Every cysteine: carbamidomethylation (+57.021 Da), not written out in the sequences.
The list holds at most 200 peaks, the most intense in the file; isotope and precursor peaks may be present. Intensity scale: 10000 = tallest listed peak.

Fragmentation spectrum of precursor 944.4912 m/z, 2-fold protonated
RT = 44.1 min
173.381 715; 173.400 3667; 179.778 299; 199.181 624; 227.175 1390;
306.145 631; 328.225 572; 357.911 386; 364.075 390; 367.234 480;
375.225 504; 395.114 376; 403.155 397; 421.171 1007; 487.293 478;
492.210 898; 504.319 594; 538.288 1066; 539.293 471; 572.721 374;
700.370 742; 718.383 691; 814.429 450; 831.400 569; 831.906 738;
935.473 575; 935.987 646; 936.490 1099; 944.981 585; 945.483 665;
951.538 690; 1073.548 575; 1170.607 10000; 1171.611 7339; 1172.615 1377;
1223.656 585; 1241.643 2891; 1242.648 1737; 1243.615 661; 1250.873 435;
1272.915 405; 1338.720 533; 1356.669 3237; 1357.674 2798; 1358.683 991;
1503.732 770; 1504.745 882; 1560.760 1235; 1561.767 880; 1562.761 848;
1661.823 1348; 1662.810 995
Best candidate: LLTGFDAPSATYLYIDK
Estimated confidence: 0.99
Modifications: none | Elemental formula: C89H134N18O27 | Error: +0.7 ppm | Matched intensity: 78% | Residues the ladder does not order: S9-T11, Y12-L13, I15-K17
Identified fragments: 375.225 -> y3; 538.288 -> y4; 814.429 -> y6; 1073.548 -> y9; 1170.607 -> y10; 1241.643 -> y11; 1356.669 -> y12; 1503.732 -> y13; 1560.760 -> y14; 1661.823 -> y15; 831.400 -> y15(2+); 227.175 -> b2; 328.225 -> b3; 718.383 -> b7; 367.234 -> b4-H2O; 700.370 -> b7-H2O; 199.181 -> a2; 935.473 -> parent-H2O(2+); 935.987 -> parent-NH3(2+); 306.145 -> int. TGF; 421.171 -> int. TGFD; 539.293 -> y4 iso1; 831.906 -> y15(2+) iso1; 936.490 -> parent-NH3(2+) iso1; 1171.611 -> y10 iso1; 1172.615 -> y10 iso2; 1242.648 -> y11 iso1; 1357.674 -> y12 iso1; 1358.683 -> y12 iso2; 1504.745 -> y13 iso1; 1561.767 -> y14 iso1; 1562.761 -> y14 iso2

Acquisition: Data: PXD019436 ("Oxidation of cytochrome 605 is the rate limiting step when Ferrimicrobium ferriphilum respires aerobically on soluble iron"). The biological source of the sample is Ferrimicrobium acidiphilum DSM 19497. Experimental condition: run type: fraction series; strain: DSM 19497; material: cells; fraction: basic reverse phase fraction 02. Proteolytic enzyme: trypsin. The fragmentation method was HCD, and the measurements were made on Orbitrap Fusion.